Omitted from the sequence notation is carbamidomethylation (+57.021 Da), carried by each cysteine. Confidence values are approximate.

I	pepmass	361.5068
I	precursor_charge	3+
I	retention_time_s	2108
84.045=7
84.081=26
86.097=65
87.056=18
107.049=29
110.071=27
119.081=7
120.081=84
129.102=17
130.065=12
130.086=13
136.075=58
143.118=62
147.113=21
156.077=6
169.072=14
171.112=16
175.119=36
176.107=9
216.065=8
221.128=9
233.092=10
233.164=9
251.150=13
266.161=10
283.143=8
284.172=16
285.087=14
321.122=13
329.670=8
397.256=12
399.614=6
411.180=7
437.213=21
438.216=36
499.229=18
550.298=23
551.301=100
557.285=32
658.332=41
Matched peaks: 147.113 is y1 +K, 284.172 is y2 +H, 397.256 is y3 +L, 557.285 is y4 +C, 658.332 is y5 +T, 329.670 is y5(2+), 129.102 is y1-18, 130.086 is y1-17, 266.161 is y2-18, 87.056 is a1, 251.150 is int. LH, 411.180 is int. CLH, 84.081 is immonium K-17, 86.097 is immonium L/I, 110.071 is immonium H, 120.081 is immonium F, 136.075 is immonium Y
Proposed peptides:
1) NYFTCLHK [0.99]
Formula: C49H71N13O13S
Monoisotopic mass: 1081.5015 Da
Error: -2.7 ppm
Matched intensity: 50%
Bonds covered: 5 of 7
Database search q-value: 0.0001
Protein match: NADH dehydrogenase [ubiquinone] 1 alpha subcomplex subunit 8 (G4VIB9)
Residues: 85-92
Taxon: Schistosoma mansoni

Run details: The sample is from Schistosoma mansoni. Recorded for this sample: material: esophageal fragment of adult worm; time: adult, 45 days after mouse infection. Cleavage enzyme: trypsin. The experiment used Q Exactive HF as its mass spectrometer.